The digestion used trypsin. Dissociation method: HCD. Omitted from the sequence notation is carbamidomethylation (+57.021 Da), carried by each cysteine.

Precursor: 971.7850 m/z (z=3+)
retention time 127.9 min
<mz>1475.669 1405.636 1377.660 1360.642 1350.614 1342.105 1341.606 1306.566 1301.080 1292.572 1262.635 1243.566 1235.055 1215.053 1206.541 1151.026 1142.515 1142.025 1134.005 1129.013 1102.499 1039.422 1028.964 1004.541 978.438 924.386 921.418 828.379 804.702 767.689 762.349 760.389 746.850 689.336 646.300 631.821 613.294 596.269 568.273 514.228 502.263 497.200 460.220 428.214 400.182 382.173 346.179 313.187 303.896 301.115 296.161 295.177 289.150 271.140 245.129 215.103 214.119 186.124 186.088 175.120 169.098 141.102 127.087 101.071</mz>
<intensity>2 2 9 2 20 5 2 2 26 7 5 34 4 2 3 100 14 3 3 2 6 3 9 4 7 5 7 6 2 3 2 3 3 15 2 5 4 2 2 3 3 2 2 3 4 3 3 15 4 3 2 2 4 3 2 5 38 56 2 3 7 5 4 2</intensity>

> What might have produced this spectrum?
{"NVVDGQPFTNWYDN[Deamidated]GSNQVAFGRGNR": 0.99}

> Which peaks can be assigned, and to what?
{"175.120": "y1", "346.179": "y3", "1004.541": "y9", "1262.635": "y12", "631.821": "y12(2+)", "1377.660": "y13", "689.336": "y13(2+)", "746.850": "y14(2+)", "828.379": "y15(2+)", "921.418": "y16(2+)", "978.438": "y17(2+)", "1028.964": "y18(2+)", "1102.499": "y19(2+)", "1151.026": "y20(2+)", "1215.053": "y21(2+)", "1243.566": "y22(2+)", "1301.080": "y23(2+)", "1350.614": "y24(2+)", "214.119": "b2", "313.187": "b3", "428.214": "b4", "613.294": "b6", "760.389": "y7-NH3", "1360.642": "y13-NH3", "1475.669": "y14-NH3", "1142.025": "y20-H2O(2+)", "1142.515": "y20-NH3(2+)", "1206.541": "y21-NH3(2+)", "1235.055": "y22-NH3(2+)", "1292.572": "y23-NH3(2+)", "1341.606": "y24-H2O(2+)", "1342.105": "y24-NH3(2+)", "295.177": "b3-H2O", "296.161": "b3-NH3", "596.269": "b6-NH3", "186.124": "a2", "186.088": "internal-GQ", "215.103": "internal-VD", "245.129": "internal-PF", "301.115": "internal-DGQ", "400.182": "internal-VDGQ", "460.220": "internal-PFTN", "646.300": "internal-PFTNW", "101.071": "imm Q"}

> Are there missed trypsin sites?
1 found, after R23.

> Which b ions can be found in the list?
b2, b3, b4 and b6.

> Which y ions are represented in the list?
y1, y3, y9, y12, y13, y14, y15, y16, y17, y18, y19, y20, y21, y22, y23 and y24.

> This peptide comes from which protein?
Pancreatic alpha-amylase (AMY2A, P04746), residues 414 to 439 (shared; other genes: 4).